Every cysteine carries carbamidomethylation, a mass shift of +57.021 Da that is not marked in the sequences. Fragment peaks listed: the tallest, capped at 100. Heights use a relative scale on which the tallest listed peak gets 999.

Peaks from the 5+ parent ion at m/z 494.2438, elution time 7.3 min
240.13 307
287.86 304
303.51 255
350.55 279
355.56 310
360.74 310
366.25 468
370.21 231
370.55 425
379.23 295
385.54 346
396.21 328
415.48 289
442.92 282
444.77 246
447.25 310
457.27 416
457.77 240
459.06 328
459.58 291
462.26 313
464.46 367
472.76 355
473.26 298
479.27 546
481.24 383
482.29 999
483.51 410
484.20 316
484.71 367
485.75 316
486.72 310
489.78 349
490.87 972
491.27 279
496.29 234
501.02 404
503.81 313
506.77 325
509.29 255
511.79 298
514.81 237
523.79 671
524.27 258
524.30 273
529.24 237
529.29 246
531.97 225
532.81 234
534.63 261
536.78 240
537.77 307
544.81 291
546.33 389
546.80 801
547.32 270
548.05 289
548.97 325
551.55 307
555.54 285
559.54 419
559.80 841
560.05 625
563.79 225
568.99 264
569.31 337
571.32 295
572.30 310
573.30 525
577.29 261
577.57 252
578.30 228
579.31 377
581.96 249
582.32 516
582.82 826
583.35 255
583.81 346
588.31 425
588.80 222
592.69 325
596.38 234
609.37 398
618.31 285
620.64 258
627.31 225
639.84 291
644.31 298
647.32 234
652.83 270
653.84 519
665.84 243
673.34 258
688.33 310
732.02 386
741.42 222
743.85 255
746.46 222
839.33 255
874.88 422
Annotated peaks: 462.26: y4 | 652.83: y11^2+ | 688.33: y12^2+ | 479.27: b4 | 582.32: b11^2+ | 490.87: p-H2O^5+
Candidate sequences:
1) ARHNLKDAGEAEEGKRDKNDVD | 0.99
Calculated mass: 2466.1847 Da
Precursor mass error: -0.9 ppm
Intensity explained: 8%
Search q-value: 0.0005
Organism: Homo sapiens
Measured neutral mass: 2466.183 Da
Specificity: one end was not made by the enzyme
Stretches of unproven order: A1-N4, L5-E10, E12-K18, N19-D22

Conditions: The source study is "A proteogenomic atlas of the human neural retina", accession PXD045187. Source species: Homo sapiens. Experimental condition: material: neural retina; clinical group: healthy (no visual impairment). Protease used: chymotrypsin. Spectra were acquired on timsTOF Pro 2. The fragment scans are low resolution (about ±0.5 m/z).